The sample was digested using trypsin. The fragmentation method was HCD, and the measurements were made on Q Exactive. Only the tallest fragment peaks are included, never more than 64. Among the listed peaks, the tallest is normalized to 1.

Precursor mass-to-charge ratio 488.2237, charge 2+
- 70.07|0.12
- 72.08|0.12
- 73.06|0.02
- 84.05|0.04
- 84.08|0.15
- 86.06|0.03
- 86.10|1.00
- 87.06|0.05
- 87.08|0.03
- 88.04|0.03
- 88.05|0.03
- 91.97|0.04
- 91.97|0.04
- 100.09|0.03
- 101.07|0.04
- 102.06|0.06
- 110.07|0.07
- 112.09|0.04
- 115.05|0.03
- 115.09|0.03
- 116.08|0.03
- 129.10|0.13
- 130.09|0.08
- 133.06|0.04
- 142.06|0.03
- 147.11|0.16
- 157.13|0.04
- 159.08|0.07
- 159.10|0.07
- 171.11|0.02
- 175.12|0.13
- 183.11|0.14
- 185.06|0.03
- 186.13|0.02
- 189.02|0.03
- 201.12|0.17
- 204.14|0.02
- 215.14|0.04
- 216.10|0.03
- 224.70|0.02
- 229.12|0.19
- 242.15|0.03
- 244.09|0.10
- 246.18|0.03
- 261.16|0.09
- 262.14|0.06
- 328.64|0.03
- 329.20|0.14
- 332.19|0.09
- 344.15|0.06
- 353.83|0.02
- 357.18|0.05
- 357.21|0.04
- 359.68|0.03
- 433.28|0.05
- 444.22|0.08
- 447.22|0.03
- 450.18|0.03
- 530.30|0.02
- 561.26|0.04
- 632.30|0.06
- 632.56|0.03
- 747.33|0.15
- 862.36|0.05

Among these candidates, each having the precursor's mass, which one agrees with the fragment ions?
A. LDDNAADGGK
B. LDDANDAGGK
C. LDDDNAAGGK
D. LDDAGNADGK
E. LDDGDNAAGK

Answer: B
Matches (b and y ions) = 9 for A, 11 for B, 9 for C, 8 for D and 7 for E.

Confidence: 99%
What each peak is: immonium K-NH3 at 84.08 | immonium L/I at 86.10 | immonium N at 87.06 | immonium D at 88.04 | int(GG) at 115.05 | y1-H2O at 129.10 | y1-NH3 at 130.09 | y1 at 147.11 | y2-H2O at 186.13 | a2 at 201.12 | y2 at 204.14 | b2 at 229.12 | int(DAG) at 244.09 | y3 at 261.16 | y4 at 332.19 | b3 at 344.15 | y5 at 447.22 | y6 at 561.26 | y7 at 632.30 | y8 at 747.33 | y9 at 862.36